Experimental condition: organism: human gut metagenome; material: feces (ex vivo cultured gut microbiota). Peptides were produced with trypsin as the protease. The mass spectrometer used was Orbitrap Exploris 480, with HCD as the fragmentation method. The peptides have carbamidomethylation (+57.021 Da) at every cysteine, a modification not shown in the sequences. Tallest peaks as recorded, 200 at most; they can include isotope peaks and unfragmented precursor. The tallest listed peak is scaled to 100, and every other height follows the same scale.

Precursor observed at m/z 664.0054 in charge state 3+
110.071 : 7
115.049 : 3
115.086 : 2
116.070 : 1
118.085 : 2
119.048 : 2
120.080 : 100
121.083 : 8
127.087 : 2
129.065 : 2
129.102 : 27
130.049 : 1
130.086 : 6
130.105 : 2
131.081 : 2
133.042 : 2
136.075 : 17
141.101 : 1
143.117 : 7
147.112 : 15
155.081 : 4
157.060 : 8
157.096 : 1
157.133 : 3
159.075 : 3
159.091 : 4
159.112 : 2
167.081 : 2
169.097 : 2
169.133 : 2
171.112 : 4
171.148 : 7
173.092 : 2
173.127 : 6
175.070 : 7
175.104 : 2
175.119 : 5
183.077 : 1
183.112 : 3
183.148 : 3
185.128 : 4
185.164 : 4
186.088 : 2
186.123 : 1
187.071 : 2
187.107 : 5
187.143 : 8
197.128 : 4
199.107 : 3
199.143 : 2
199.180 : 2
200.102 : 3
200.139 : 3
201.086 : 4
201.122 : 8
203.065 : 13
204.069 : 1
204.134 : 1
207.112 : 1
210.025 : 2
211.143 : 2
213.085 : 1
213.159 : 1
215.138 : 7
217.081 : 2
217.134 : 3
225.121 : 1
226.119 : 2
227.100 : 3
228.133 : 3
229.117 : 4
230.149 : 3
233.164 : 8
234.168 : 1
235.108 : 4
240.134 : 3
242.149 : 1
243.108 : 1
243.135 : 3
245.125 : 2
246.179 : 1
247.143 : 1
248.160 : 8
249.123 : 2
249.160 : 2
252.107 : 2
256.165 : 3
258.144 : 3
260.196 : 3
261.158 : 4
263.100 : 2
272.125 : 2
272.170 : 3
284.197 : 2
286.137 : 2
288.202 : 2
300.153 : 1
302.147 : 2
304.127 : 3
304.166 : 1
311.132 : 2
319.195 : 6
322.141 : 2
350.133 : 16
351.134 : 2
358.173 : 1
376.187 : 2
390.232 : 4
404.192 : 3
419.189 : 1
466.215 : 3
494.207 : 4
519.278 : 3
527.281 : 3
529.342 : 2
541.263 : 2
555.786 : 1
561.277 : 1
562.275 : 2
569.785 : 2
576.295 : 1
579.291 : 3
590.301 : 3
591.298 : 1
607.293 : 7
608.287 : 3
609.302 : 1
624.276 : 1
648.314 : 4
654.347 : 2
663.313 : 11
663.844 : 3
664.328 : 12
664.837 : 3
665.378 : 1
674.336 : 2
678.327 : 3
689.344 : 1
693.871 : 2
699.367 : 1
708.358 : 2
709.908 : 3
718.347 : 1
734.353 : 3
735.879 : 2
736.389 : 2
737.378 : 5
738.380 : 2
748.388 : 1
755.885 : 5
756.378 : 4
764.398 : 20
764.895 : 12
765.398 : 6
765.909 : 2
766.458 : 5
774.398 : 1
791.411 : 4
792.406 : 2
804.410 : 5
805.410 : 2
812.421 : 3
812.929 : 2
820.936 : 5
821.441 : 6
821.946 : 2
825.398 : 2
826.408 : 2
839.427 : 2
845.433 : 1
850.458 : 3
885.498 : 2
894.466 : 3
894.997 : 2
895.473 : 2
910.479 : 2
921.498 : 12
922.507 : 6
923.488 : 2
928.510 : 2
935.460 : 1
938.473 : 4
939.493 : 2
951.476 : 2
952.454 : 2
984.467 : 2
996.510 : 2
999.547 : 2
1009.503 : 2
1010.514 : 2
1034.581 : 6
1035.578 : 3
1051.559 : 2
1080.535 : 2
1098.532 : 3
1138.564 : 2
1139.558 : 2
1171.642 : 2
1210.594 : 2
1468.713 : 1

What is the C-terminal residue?
Lysine, written K.

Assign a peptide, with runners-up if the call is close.
SDFLGGQNHIALFAEAATK (near certain, 99%)

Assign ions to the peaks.
mz,ion
147.11,y1
248.16,y2
319.20,y3
390.23,y4
519.28,y5
737.38,y7
850.46,y8
921.50,y9
1034.58,y10
1171.64,y11
735.88,y14++
764.40,y15++
820.94,y16++
894.47,y17++
203.07,b2
350.13,b3
129.10,y1-H2O
130.09,y1-NH3
230.15,y2-H2O
116.07,y2-NH3++
187.11,y4-NH3++
755.89,y15-NH3++
812.42,y16-NH3++
175.07,a2
322.14,a3
115.05,internal-GG
143.12,internal-LG-CO
155.08,internal-AT-H2O
157.13,internal-IA-CO
171.11,internal-LG
173.09,internal-AT
183.08,internal-AE-H2O
185.13,internal-IA
186.09,internal-GQ
201.09,internal-AE
228.13,internal-LGG
233.16,internal-FL-CO
235.11,internal-DF-CO
243.11,internal-QN
252.11,internal-NH
261.16,internal-FL
263.10,internal-DF
376.19,internal-DFL
419.19,internal-FAEA
110.07,Imm-H
120.08,Imm-F
121.08,Imm-F isotope
130.11,y1-H2O isotope
204.07,b2 isotope
234.17,internal-FL-CO isotope
351.13,b3 isotope
738.38,y7 isotope
764.90,y15++ isotope
765.40,y15++ 2nd isotope
812.93,y16-NH3++ isotope
821.44,y16++ isotope
821.95,y16++ 2nd isotope
922.51,y9 isotope
1035.58,y10 isotope

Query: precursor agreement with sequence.
Theoretical m/z = 664.0058, thus error = -0.6 ppm.

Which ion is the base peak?
The m/z 120.080 peak is Imm-F, meaning the immonium ion of phenylalanine.